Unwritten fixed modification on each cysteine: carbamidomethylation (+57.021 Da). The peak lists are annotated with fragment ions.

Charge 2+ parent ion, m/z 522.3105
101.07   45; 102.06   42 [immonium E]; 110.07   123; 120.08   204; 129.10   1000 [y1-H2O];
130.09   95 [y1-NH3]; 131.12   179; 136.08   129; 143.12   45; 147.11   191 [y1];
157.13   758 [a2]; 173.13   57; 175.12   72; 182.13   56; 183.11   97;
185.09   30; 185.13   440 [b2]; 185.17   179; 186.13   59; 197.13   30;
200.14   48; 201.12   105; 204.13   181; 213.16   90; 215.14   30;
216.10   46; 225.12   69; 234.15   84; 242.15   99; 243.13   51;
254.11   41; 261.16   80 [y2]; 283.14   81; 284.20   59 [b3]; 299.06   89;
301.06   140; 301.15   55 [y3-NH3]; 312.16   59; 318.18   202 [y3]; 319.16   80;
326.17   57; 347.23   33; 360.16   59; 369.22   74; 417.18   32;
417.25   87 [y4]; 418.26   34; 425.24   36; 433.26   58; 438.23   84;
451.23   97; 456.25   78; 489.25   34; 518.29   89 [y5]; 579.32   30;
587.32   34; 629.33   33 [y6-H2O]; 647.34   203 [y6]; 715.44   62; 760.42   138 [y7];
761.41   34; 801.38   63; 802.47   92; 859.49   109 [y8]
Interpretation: AIVLETVGNK
ID confidence: secure, 99%
Runners-up: none
Chemical formula: C46H82N12O15
Monoisotopic mass: 1042.6023 Da
Share of listed intensity explained: 50%
Bond coverage: 8 of 9
Neutral mass: 1042.606 Da
Order not fixed by the main ion series: A1-I2

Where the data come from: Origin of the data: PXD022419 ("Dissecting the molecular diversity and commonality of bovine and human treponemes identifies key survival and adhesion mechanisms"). Sample conditions: material: cell pellet. The sample was digested using trypsin. Spectra from Q Exactive.